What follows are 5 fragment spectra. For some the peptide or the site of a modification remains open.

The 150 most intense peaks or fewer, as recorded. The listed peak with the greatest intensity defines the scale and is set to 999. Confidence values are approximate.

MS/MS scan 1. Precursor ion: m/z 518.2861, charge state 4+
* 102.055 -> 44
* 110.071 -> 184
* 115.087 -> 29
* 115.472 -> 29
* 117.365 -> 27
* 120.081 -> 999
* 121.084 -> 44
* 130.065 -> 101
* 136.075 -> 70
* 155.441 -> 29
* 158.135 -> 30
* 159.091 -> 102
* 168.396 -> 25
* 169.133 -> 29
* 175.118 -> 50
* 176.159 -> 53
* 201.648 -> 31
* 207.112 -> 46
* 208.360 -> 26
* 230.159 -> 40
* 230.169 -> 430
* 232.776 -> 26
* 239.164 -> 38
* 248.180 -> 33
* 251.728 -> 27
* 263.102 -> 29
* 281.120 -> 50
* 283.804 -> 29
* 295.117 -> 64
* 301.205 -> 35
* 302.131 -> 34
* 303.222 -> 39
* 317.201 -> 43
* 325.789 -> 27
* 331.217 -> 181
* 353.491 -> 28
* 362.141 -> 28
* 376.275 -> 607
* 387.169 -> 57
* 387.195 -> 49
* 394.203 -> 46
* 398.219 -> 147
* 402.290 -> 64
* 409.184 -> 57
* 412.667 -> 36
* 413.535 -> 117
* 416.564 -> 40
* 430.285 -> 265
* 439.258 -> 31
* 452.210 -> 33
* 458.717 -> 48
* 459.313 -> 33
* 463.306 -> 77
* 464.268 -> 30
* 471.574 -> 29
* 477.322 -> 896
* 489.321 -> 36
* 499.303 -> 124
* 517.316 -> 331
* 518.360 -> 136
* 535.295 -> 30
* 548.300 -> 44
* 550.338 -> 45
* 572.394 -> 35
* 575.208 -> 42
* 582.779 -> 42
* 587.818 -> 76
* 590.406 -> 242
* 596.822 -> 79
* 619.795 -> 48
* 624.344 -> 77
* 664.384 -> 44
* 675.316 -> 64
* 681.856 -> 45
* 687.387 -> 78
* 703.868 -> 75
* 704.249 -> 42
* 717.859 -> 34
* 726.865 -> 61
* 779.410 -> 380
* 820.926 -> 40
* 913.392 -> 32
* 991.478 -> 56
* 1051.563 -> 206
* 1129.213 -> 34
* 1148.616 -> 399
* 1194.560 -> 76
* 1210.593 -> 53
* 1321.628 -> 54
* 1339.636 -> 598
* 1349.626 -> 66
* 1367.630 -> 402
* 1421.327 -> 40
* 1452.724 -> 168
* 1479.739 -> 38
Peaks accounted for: y1+ (376.28); y2+ (477.32); y2++ (239.16); y3+ (590.41); y7++ (548.30); y8++ (596.82); y10++ (703.87); y12++ (820.93); b1+ (331.22); b2+ (430.29); b4+ (664.38); b5+ (779.41); b10+ (1367.63); y2-H2O+ (459.31); y2-H2O++ (230.16); y3-H2O+ (572.39); y8-H2O++ (587.82); b3-H2O+ (499.30); b10-H2O+ (1349.63); a1+ (303.22); a2+ (402.29); a3+ (489.32); a10+ (1339.64); internal FD (263.10); immonium F (120.08); intact tag (230.17); immonium F isotope (121.08)
Interpretation: (+229.16)-TVSFDVPPQEILTK(+229.16) and a calcium ion in place of two protons (+37.947 Da), position not fixed by the fragments (good)
Organism: Nematostella vectensis
Precursor neutral mass: 2069.115 Da

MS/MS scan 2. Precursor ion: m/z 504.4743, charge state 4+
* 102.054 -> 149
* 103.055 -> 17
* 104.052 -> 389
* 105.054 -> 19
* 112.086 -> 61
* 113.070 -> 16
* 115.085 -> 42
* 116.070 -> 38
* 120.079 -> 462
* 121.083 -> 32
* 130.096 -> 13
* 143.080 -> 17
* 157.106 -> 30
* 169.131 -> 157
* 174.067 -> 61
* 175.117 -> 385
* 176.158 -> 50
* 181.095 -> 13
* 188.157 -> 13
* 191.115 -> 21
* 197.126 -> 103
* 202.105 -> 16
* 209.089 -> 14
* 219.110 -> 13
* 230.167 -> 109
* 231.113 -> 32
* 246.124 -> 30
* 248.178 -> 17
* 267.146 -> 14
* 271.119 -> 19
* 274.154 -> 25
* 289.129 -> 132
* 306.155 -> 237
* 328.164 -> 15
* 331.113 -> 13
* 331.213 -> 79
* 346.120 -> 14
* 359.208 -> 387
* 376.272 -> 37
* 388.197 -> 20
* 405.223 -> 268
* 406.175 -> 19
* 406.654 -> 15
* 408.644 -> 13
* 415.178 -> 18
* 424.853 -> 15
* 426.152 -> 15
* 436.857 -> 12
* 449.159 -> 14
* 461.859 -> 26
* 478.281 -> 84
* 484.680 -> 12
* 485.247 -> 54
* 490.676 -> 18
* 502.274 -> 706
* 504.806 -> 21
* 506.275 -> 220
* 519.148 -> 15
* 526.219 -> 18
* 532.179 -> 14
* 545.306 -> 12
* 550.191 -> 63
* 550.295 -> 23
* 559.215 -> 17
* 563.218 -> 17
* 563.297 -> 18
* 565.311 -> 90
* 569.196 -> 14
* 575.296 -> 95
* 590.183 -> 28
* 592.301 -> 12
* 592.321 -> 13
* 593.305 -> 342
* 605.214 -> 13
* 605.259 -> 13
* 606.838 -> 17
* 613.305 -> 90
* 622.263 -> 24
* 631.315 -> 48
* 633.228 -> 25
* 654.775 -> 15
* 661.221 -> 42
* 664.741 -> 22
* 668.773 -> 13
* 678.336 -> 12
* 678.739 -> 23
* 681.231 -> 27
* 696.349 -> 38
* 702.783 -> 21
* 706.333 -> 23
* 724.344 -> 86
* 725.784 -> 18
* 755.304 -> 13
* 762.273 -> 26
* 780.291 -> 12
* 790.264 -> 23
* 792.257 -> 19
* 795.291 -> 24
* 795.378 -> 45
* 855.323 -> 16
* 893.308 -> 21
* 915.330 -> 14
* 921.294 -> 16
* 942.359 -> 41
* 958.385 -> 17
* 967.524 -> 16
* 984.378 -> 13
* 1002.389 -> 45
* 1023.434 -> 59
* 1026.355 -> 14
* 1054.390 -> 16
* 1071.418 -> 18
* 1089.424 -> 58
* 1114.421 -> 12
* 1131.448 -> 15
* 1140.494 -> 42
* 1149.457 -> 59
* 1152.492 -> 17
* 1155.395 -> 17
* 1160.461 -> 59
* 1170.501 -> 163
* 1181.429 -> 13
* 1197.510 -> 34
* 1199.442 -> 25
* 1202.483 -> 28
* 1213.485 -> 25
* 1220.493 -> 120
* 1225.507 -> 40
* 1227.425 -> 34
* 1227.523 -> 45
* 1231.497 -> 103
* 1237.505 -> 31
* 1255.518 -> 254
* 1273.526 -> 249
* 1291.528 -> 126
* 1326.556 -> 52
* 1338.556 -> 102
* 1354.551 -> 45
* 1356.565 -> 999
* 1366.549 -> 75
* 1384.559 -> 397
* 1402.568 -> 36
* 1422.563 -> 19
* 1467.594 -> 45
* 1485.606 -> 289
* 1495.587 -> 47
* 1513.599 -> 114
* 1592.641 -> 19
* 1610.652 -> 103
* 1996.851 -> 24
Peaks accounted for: y1+ (175.12); y2+ (306.16); y3+ (405.22); y4+ (502.27); y5+ (631.32); y7+ (855.32); y8+ (1002.39); y9+ (1149.46); y10+ (1220.49); y11+ (1291.53); y12+ (1422.56); y13++ (755.30); b1+ (359.21); b2+ (506.28); b3+ (593.31); b4+ (724.34); b5+ (795.38); b10+ (1384.56); b11+ (1513.60); b12+ (1610.65); y1-H2O+ (157.11); y2-NH3+ (289.13); y3-NH3+ (388.20); y4-NH3+ (485.25); y5-H2O+ (613.31); y6-H2O+ (780.29); y8-H2O+ (984.38); y9-H2O+ (1131.45); y10-H2O+ (1202.48); y11-H2O+ (1273.53); y12-H2O++ (702.78); b3-H2O+ (575.30); b4-H2O+ (706.33); b10-H2O+ (1366.55); b11-H2O+ (1495.59); b12-H2O+ (1592.64); a1+ (331.21); a2+ (478.28); a3+ (565.31); a4+ (696.35); a10+ (1356.57); a11+ (1485.61); internal AA-CO (115.09); internal AA (143.08); internal PV-CO (169.13); internal AF-CO (191.12); internal PV (197.13); internal AF (219.11); internal VM (231.11); internal PVM (328.16); internal FFGE(+37.95) (519.15); immonium E (102.05); immonium M (104.05); immonium R-NH3 (112.09); immonium F (120.08); intact tag (230.17); immonium M isotope (105.05); immonium F isotope (121.08)
Interpretation: (+229.16)-EFSMAAFFGEEPVMR and a calcium ion in place of two protons (+37.947 Da), position not fixed by the fragments (good)
Precursor neutral mass: 2013.868 Da

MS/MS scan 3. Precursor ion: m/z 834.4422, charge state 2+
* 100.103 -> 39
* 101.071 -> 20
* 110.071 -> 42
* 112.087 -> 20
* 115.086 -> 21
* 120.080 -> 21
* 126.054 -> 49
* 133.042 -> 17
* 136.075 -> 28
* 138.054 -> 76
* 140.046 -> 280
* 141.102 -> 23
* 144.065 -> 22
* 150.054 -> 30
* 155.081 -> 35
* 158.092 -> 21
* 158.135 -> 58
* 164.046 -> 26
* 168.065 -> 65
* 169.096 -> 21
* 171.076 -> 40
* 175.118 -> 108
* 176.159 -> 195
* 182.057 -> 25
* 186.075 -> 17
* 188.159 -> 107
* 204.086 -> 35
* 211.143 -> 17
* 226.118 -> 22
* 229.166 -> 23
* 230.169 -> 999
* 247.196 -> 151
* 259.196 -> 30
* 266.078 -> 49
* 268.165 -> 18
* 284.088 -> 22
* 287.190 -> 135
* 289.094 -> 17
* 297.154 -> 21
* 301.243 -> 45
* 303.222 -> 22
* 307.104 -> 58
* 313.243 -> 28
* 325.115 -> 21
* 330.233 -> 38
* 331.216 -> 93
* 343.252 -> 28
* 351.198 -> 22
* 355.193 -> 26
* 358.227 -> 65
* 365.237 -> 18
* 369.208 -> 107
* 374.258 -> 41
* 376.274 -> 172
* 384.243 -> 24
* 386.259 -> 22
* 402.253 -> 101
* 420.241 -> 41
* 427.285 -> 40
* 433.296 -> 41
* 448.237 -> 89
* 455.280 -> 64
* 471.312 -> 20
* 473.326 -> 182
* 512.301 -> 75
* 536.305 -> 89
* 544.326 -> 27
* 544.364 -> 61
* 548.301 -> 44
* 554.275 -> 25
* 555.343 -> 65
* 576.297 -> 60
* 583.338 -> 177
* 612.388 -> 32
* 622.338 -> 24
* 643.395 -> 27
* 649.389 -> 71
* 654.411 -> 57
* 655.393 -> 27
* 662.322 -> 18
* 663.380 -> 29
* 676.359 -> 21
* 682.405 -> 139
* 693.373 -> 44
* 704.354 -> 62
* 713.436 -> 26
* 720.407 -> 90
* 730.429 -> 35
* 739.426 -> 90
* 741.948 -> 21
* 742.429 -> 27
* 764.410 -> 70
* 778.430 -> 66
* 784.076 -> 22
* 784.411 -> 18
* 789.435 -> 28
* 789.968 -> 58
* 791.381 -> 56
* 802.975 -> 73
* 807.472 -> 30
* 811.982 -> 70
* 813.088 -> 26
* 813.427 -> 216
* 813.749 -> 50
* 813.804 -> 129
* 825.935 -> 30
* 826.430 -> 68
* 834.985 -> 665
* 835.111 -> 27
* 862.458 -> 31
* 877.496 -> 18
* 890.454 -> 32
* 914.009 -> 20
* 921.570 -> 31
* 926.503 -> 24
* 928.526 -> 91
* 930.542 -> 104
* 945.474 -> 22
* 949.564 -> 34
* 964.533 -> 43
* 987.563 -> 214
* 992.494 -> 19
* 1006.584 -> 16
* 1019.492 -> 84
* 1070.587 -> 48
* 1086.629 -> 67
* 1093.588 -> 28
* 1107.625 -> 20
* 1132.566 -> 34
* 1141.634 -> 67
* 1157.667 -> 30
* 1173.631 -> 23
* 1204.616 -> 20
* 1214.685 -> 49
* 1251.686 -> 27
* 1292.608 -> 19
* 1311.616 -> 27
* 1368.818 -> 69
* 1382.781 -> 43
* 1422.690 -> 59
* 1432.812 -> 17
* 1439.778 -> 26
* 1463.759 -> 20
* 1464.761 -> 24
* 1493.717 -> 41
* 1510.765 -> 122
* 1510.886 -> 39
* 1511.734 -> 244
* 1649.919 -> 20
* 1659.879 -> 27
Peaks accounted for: y1+ (376.27); y2+ (536.31); y3+ (649.39); y4+ (778.43); y5+ (877.50); y6+ (964.53); b1+ (448.24); b2+ (576.30); b3+ (704.35); b4+ (791.38); b5+ (890.45); b6+ (1019.49); b8+ (1292.61); a1+ (420.24); a2+ (548.30); a3+ (676.36); a5+ (862.46); p-NH3++ (825.94); immonium Q (101.07); immonium C(cam) (133.04); intact tag (230.17)
Interpretation: (+229.16)-W(+31.99)QQSVELC(+57.02)K(+229.16) (tentative)
Precursor neutral mass: 1666.870 Da

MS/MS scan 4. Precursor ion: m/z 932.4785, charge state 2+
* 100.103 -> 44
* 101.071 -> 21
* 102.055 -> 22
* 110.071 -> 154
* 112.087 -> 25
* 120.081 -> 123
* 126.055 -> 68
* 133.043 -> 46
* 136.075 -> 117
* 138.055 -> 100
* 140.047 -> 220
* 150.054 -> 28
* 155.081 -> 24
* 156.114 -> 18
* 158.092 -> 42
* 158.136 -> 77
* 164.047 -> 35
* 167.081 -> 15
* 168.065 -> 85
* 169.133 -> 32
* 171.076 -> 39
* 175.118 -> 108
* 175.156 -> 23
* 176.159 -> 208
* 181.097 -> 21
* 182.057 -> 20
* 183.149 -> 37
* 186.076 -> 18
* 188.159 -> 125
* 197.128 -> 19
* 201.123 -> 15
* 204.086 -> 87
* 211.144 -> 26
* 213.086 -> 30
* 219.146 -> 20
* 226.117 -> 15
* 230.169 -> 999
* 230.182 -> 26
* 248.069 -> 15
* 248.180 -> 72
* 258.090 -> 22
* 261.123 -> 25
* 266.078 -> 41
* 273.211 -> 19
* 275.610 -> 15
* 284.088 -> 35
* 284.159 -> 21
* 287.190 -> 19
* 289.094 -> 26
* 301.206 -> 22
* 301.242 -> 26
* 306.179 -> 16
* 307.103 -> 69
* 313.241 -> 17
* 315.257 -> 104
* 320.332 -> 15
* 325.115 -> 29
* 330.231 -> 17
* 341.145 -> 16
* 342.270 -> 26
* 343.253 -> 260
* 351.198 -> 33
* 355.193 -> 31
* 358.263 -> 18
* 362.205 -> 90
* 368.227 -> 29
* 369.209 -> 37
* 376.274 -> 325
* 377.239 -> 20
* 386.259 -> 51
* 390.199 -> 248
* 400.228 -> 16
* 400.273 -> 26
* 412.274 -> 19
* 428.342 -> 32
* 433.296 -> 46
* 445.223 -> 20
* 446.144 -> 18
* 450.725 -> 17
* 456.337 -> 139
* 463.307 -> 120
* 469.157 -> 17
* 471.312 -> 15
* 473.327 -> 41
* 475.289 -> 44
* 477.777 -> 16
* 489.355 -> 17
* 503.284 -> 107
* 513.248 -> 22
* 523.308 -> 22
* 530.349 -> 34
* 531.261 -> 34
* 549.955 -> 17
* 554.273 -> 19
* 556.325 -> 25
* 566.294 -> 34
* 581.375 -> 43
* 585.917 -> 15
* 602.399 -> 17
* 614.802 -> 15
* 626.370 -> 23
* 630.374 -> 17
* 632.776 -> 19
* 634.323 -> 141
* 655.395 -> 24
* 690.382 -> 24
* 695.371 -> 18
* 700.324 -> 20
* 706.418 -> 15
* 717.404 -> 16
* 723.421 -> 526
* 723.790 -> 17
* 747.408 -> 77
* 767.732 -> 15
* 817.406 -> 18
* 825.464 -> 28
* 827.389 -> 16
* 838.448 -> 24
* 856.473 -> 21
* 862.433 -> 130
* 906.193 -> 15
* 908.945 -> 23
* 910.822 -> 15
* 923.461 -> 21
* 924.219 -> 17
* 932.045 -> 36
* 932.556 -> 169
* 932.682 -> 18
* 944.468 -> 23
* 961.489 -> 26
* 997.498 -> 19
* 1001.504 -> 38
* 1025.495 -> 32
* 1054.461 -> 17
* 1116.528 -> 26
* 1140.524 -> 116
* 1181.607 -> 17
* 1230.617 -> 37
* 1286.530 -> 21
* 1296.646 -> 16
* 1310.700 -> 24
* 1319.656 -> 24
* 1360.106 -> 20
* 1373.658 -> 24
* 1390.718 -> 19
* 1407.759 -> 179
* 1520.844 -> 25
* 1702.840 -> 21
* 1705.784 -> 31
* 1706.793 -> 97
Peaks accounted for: y1+ (376.27); y2+ (463.31); y3+ (626.37); y4+ (723.42); y5+ (838.45); y6+ (1001.50); y7+ (1116.53); b1+ (390.20); b2+ (503.28); b3+ (634.32); b4+ (747.41); b5+ (862.43); b6+ (1025.50); b7+ (1140.52); y1-H2O+ (358.26); a1+ (362.21); a2+ (475.29); a6+ (997.50); p-NH3++ (923.46); immonium C(cam) (133.04); immonium Y (136.08); intact tag (230.17)
Interpretation: (+229.16)-C(+57.02)LMLDYDPYSK(+229.16) with an M+1 precursor (firm)
Organism: Nematostella vectensis
Precursor neutral mass: 1862.942 Da (M+1 peak)

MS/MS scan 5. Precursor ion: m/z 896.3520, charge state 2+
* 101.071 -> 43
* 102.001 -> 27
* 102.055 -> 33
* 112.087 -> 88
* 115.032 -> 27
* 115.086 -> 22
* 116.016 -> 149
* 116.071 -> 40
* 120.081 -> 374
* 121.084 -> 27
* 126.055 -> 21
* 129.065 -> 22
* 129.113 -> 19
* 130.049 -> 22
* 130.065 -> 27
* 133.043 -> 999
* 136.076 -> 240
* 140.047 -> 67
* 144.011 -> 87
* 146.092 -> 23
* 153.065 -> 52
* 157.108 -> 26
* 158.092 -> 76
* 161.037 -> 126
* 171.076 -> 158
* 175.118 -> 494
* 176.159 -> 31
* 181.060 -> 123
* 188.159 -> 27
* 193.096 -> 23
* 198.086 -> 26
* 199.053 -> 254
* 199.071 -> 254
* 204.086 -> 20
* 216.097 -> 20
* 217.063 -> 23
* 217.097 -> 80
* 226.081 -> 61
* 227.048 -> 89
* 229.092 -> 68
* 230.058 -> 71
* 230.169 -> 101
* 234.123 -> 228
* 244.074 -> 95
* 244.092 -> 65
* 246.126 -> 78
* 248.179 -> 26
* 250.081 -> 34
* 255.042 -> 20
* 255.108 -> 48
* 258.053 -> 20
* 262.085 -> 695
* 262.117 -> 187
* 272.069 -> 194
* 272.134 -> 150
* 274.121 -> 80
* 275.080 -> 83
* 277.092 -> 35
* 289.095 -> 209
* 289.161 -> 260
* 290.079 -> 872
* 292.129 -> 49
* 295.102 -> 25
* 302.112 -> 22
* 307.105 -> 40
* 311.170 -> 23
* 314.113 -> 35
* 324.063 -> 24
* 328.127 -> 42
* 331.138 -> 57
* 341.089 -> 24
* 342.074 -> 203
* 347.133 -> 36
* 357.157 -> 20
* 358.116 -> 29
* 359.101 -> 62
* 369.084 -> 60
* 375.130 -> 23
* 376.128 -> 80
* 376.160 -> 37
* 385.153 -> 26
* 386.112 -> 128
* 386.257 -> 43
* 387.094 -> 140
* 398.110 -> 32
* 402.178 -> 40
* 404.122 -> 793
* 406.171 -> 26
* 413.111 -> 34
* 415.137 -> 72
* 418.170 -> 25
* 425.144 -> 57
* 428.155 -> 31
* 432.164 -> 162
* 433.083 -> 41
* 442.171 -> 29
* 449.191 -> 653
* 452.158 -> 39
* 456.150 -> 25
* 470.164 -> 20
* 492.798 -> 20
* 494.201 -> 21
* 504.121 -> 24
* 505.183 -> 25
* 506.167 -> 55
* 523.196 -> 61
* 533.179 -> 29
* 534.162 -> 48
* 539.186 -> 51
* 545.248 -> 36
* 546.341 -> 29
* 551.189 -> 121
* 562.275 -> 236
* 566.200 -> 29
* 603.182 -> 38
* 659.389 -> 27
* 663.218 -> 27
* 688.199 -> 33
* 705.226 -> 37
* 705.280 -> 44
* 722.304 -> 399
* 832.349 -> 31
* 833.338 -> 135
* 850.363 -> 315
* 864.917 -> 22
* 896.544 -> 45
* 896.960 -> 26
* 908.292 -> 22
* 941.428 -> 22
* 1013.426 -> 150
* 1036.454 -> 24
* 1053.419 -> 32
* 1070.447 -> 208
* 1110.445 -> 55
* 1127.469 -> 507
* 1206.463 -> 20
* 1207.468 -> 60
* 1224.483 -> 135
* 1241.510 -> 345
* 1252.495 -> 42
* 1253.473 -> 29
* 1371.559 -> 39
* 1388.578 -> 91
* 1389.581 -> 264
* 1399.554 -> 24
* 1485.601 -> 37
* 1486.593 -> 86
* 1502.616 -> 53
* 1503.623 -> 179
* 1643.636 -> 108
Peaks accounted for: y1+ (175.12); y2+ (289.16); y3+ (449.19); y4+ (562.28); y5+ (722.30); y6+ (850.36); y7+ (1013.43); y8+ (1070.45); y9+ (1127.47); y10+ (1241.51); y11+ (1388.58); y12+ (1502.62); b2+ (290.08); b3+ (404.12); b4+ (551.19); y1-H2O+ (157.11); y1-NH3+ (158.09); y2-NH3+ (272.13); y3-NH3+ (432.16); y4-NH3+ (545.25); y5-NH3+ (705.28); y6-NH3+ (833.34); y8-NH3+ (1053.42); y9-NH3+ (1110.45); y10-NH3+ (1224.48); y11-NH3+ (1371.56); y12-NH3+ (1485.60); b2-H2O+ (272.07); b3-H2O+ (386.11); b3-NH3+ (387.09); b4-H2O+ (533.18); b4-NH3+ (534.16); b6-NH3+ (705.23); a1+ (133.04); a2+ (262.09); a3+ (376.13); a4+ (523.20); internal EN-CO (216.10); internal EN-H2O (226.08); internal NGG (229.09); internal NF-CO (234.12); internal EN (244.09); internal C(+57.02)I-CO (246.13); internal NF (262.12); internal C(+57.02)I (274.12); internal C(+57.02)N (275.08); internal QC(+57.02) (289.10); internal YQ (292.13); internal NFN (376.16); internal QC(+57.02)I (402.18); internal GGYQ (406.17); internal YQC(+57.02) (452.16); immonium Q (101.07); immonium E (102.06); immonium R-NH3 (112.09); immonium F (120.08); immonium R (129.11); immonium Y (136.08); immonium F isotope (121.08)
Interpretation: C(+57.02)ENFNGGYQC(+57.02)IC(+57.02)NR (firm)
Organism: Nematostella vectensis
Precursor neutral mass: 1790.689 Da

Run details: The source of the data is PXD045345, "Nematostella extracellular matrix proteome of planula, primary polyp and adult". The sample comes from Nematostella vectensis. Digestion enzyme: trypsin. Spectrometer: Q Exactive.